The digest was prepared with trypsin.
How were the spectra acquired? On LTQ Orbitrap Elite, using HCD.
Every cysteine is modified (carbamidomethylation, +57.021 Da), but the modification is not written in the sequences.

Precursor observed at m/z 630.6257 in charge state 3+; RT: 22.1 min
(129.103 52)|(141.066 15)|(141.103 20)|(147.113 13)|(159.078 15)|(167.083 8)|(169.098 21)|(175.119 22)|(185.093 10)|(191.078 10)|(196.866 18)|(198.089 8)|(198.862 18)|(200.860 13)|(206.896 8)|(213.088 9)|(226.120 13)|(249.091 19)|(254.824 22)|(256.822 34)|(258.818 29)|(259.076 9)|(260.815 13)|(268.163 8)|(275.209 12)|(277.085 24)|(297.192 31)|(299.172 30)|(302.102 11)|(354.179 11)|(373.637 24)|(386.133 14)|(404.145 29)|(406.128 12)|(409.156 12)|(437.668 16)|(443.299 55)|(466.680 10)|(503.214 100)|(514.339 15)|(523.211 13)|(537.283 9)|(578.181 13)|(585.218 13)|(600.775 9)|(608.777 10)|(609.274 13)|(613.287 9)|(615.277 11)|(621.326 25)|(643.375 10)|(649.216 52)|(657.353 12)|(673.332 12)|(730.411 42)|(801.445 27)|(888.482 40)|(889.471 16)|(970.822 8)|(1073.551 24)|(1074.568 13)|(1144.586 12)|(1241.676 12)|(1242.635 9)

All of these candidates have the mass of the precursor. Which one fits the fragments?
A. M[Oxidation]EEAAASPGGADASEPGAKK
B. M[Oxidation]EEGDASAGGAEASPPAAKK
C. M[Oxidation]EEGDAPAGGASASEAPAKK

Answer: C

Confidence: 99%
Identified fragments:
  129.103 y1-H2O
  147.113 y1
  213.088 b2-CH4SO
  226.120 PAG internal
  249.091 a2
  259.076 b2-H2O
  275.209 y2
  277.085 b2
  297.192 PAK internal
  354.179 PAGGA internal
  406.128 b3
  443.299 y4
  514.339 y5
  537.283 y12++
  578.181 b5
  585.218 b6-CH4SO
  621.326 y14++
  643.375 y6
  649.216 b6
  730.411 y7
  801.445 y8
  888.482 y9
  1073.551 y12
  1144.586 y13